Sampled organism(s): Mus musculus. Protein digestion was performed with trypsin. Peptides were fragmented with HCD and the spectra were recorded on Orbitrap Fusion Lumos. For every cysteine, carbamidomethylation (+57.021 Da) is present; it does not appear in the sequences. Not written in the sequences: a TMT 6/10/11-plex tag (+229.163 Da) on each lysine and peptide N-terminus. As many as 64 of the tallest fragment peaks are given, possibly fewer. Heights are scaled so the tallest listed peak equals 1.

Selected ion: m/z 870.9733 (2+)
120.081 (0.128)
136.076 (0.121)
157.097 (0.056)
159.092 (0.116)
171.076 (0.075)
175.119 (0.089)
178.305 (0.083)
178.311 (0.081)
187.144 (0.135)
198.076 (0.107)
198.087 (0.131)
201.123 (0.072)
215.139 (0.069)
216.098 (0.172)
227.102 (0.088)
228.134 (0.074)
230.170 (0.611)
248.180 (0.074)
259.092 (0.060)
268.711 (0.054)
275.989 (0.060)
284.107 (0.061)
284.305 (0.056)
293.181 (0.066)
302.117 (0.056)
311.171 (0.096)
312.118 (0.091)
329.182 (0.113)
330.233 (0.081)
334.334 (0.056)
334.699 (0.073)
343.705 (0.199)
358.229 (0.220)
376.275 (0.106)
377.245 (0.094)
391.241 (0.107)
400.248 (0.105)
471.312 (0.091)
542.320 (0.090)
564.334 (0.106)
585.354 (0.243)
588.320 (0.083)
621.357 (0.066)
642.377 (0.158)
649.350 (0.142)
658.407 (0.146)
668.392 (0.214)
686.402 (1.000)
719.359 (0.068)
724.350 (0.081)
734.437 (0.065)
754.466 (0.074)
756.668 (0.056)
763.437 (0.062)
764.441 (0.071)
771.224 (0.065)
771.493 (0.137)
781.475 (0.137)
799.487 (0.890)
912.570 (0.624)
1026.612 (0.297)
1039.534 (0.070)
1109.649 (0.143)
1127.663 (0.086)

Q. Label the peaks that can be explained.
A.
* 136.076 = Y immonium
* 187.144 = int(TI-CO)
* 198.087 = int(NT-H2O)
* 215.139 = int(TI)
* 216.098 = int(NT)
* 228.134 = int(LN)
* 230.170 = whole tag
* 311.171 = int(LNT-H2O)
* 329.182 = int(LNT)
* 330.233 = a1
* 358.229 = b1
* 471.312 = b2
* 585.354 = b3
* 658.407 = a4
* 668.392 = b4-H2O
* 686.402 = b4
* 771.493 = a5
* 781.475 = b5-H2O
* 799.487 = b5
* 912.570 = b6
* 1026.612 = b7
* 1109.649 = b8-H2O
* 1127.663 = b8

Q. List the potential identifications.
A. QLNTILNTMSTIY
Estimated confidence: 0.99

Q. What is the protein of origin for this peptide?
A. Angiotensin-converting enzyme 2 (Ace2, Q8R0I0), residues 115 to 127.

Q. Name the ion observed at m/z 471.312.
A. m/z 471.312 is labelled b2, which refers to the first 2 residues (QL), charge 1+.

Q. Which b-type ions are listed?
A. b1, b2, b3, b4, b5, b6, b7 and b8.